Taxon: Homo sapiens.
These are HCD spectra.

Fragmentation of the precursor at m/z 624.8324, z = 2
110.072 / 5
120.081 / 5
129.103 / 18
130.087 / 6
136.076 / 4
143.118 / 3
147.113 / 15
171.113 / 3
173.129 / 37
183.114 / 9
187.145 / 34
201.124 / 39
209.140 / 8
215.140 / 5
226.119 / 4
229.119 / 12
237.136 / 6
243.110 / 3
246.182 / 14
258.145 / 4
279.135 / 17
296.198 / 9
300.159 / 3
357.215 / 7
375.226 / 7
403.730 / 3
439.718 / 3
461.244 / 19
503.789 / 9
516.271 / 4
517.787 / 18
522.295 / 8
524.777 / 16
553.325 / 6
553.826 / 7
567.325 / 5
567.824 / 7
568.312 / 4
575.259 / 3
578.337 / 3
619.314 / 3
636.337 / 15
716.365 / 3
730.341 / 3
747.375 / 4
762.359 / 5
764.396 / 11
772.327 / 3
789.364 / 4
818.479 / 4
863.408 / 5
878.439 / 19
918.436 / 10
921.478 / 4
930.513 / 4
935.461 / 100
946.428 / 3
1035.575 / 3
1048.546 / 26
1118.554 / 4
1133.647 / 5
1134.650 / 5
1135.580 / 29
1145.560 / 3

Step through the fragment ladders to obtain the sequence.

The precursor is at m/z 624.8324, its charge is 2+, and its neutral mass is 1247.650 Da.

y series, C-terminal residue first, counted from water plus a proton (19.018):
y1 147.113: +128.095 = K
y2 246.182: +99.069 = V
y3 375.226: +129.044 = E
y4 522.295: +147.069 = F
y5 636.337: +114.042 = N
y6 764.396: +128.059 = Q
y7 878.439: +114.043 = N
y8 935.461: +57.022 = G
y9 1048.546: +113.085 = L/I
y10 1135.580: +87.034 = S
From the final y ion to the full peptide (MH+): 113.08 = L/I

ISIGNQNFEVK, calculated mass 1247.651 Da, is the peptide that was matched. The steps do not tell L from I, so the letters chosen there are not shown by the ladders.

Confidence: 99%
Assignments:
y1 147.113
y2 246.182
y3 375.226
y4 522.295
y5 636.337
y6 764.396
y7 878.439
y8 935.461
y9 1048.546
y9++ 524.777
y10 1135.580
b2 201.124
y1-H2O 129.103
y1-NH3 130.087
y3-H2O 357.215
y5-NH3 619.314
y6-NH3 747.375
y8-NH3 918.436
y10-NH3 1118.554
b2-H2O 183.114
b3-H2O 296.198
a2 173.129
internal IG-CO 143.118
internal IG 171.113
internal EV 229.119
internal NQ 243.110
internal SIG 258.145
imm. F 120.081